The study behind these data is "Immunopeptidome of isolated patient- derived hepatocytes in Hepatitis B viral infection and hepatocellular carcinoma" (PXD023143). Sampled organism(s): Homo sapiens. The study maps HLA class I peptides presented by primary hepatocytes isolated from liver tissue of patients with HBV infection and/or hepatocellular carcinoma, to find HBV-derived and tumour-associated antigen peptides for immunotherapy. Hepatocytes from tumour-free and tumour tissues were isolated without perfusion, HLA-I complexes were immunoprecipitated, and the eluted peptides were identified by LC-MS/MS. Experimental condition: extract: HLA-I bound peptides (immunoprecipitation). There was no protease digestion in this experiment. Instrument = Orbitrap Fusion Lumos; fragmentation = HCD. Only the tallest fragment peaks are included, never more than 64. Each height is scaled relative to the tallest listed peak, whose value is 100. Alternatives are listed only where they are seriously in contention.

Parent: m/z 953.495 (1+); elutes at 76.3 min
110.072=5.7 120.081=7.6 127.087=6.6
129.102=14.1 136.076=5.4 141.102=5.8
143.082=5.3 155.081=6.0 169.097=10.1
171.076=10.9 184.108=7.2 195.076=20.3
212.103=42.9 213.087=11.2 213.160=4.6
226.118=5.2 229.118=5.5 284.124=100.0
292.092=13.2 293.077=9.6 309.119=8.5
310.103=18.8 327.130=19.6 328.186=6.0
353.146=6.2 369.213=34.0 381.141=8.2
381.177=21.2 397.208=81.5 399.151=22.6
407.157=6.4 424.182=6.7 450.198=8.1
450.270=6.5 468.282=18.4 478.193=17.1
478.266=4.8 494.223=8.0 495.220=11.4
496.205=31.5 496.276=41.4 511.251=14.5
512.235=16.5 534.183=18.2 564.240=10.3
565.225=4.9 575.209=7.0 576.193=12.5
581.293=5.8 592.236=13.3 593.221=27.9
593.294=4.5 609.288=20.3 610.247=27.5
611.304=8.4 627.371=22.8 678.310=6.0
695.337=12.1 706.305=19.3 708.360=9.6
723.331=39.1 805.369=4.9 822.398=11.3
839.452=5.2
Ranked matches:
1) NPDPADLVL	very high, 99%
Modified residues: none
Chemical formula: C42H68N10O15
Intensity explained: 62%
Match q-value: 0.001
Protein match: Thyrotroph embryonic factor (TEF, Q10587)
Protein positions: 184-192
Order not shown by the fragments: none
Ions assigned: 184.108 is a2; 212.103 is b2; 213.160 is y2-H2O; 284.124 is int DPA; 327.130 is b3; 328.186 is int DLV; 381.177 is int PDPA; 397.208 is int PADL; 399.151 is int DPAD; 407.157 is b4-NH3; 424.182 is b4; 478.193 is b5-NH3; 495.220 is b5; 496.205 is int PDPAD; 496.276 is int PADLV; 592.236 is b6-H2O; 593.221 is b6-NH3; 609.288 is int PDPADL; 610.247 is b6; 627.371 is y6; 695.337 is a7; 706.305 is b7-NH3; 723.331 is b7; 805.369 is b8-NH3; 822.398 is b8; 839.452 is y8